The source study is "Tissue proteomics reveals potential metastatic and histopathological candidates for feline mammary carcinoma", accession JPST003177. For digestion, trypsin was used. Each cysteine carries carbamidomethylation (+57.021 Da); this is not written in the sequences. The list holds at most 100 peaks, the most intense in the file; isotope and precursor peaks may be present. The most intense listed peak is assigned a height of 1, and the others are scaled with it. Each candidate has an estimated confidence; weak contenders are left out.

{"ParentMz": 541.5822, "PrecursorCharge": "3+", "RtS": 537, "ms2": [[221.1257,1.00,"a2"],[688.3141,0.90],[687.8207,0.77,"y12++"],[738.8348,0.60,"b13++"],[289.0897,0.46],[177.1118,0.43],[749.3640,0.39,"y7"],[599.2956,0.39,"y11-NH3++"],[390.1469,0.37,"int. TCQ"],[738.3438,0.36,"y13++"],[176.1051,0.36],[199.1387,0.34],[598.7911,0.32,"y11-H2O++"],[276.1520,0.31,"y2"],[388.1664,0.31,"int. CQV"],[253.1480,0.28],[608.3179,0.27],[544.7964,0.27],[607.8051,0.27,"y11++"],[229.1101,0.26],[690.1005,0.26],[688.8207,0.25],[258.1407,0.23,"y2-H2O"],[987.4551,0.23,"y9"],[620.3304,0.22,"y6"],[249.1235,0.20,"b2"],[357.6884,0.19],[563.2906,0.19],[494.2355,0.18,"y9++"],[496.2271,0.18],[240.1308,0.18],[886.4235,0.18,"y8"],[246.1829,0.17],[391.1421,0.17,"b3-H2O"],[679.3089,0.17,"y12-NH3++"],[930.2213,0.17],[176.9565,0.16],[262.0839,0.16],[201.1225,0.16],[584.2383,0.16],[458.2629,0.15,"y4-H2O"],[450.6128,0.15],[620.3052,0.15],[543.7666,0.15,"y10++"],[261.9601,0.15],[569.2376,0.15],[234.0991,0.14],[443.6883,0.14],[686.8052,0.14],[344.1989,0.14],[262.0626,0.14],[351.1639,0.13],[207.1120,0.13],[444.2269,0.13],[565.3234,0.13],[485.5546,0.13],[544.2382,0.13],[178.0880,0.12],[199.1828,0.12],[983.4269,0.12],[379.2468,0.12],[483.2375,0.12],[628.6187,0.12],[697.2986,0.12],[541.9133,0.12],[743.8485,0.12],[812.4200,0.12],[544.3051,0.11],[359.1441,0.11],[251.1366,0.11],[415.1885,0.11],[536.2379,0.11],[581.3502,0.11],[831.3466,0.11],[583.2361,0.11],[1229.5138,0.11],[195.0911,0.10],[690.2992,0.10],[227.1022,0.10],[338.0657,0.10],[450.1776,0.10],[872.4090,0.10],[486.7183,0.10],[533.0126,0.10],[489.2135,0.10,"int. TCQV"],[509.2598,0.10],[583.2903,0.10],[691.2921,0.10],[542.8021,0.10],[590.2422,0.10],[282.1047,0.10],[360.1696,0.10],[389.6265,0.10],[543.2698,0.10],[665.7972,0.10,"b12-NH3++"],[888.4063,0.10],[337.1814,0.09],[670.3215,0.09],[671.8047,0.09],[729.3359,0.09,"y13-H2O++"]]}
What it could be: {"FTCQVTHEGSTVEK": "99%"}
Modified residues: only the fixed ones
Formula: C68H107N19O25S
Error: -9.8 ppm
Explained intensity: 37%
Cleavages seen: 10 of 13
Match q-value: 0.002
Order not shown by the fragments: G9-V12